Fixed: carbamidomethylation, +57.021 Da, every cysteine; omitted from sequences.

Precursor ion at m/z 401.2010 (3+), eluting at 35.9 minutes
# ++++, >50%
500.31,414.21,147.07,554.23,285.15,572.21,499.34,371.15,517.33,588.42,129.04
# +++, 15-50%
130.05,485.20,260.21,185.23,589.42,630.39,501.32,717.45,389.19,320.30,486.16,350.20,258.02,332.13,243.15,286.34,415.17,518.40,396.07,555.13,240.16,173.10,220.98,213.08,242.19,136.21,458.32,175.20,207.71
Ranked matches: {"HM[Oxidation]EASLQELK": 0.98}
Elemental formula: C50H84N14O18S; Mass error: +0.2 ppm; Share of listed intensity explained: 47%; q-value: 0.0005; Protein match: Insulin-like growth factor-binding protein 5 (IGFBP5, P24593); Taxon: Homo sapiens; Neutral mass: 1200.581 Da; Order not shown by the fragments: H1-M2
Ions assigned:
y1	147.07
y2	260.21
y3	389.19
y4	517.33
y5	630.39
y6	717.45
b2	285.15
b3	414.21
b3^2	207.71
b4	485.20
b5	572.21
y1-18	129.04
y2-18	242.19
b3-18	396.07
y2-17 or b4^2	243.15
b3 M+1	415.17
y4 M+1	518.40

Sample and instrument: Organism(s): Homo sapiens. Conditions of this sample: material: neuron-derived exosomes from blood plasma; extract: L1CAM immunocapture, S-trap tryptic digest. Protein cleavage by trypsin. Spectra were acquired by HCD fragmentation; the instrument was Orbitrap Fusion. The fragment scans are low resolution (about ±0.5 m/z).